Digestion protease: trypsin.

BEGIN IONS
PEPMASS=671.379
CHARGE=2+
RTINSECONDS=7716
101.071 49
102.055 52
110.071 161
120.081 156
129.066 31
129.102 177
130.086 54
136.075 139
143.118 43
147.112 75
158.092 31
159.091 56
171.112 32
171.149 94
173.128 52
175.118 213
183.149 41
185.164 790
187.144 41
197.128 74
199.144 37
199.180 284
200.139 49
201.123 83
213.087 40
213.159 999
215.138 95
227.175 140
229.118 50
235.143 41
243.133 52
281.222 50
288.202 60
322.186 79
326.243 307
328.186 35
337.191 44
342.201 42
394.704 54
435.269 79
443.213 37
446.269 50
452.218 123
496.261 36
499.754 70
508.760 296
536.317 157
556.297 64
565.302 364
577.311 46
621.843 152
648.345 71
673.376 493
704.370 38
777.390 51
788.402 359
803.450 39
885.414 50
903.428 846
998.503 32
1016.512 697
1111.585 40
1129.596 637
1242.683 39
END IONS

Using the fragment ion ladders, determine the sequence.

With a charge of 2+, the precursor at m/z 671.379 amounts to 1340.743 Da as a neutral molecule.

The y series goes from the C-terminus, and its starting value is water plus a proton (19.018):
y1 175.118: +156.100 = R
y2 322.186: +147.068 = F
y3 435.269: +113.083 = L/I
y4 536.317: +101.048 = T
y5 673.376: +137.059 = H
y6 788.402: +115.026 = D
y7 903.428: +115.026 = D
y8 1016.512: +113.084 = L/I
y9 1129.596: +113.084 = L/I
y10 1242.683: +113.087 = L/I
Between the last y ion and the whole peptide (MH+): 99.07 = V

Here is the b series, read from the N-terminus and starting from a proton (1.007):
b2 213.159: +212.152 = maybe L/I + V; order not shown
b3 326.243: +113.084 = L/I

The spectrum matches VLLIDDHTLFR, whose calculated mass is 1340.745 Da. Telling L from I takes more than these masses.

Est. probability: 99%
Peak assignments: 110.071 immonium H | 120.081 immonium F | 158.092 y1-NH3 | 175.118 y1 | 185.164 a2 | 187.144 int TL-CO | 197.128 int TL-H2O | 199.180 int LL-CO | 201.123 int ID-CO | 213.159 b2 | 215.138 int TL | 227.175 int LL | 229.118 int ID | 322.186 y2 | 326.243 b3 | 328.186 y5-H2O^2+ | 337.191 y5^2+ | 342.201 int LID | 394.704 y6^2+ | 435.269 y3 | 443.213 y7-H2O^2+ | 452.218 y7^2+ | 499.754 y8-H2O^2+ | 508.760 y8^2+ | 536.317 y4 | 556.297 y9-H2O^2+ | 565.302 y9^2+ | 621.843 y10^2+ | 673.376 y5 | 788.402 y6 | 885.414 y7-H2O | 903.428 y7 | 998.503 y8-H2O | 1016.512 y8 | 1111.585 y9-H2O | 1129.596 y9 | 1242.683 y10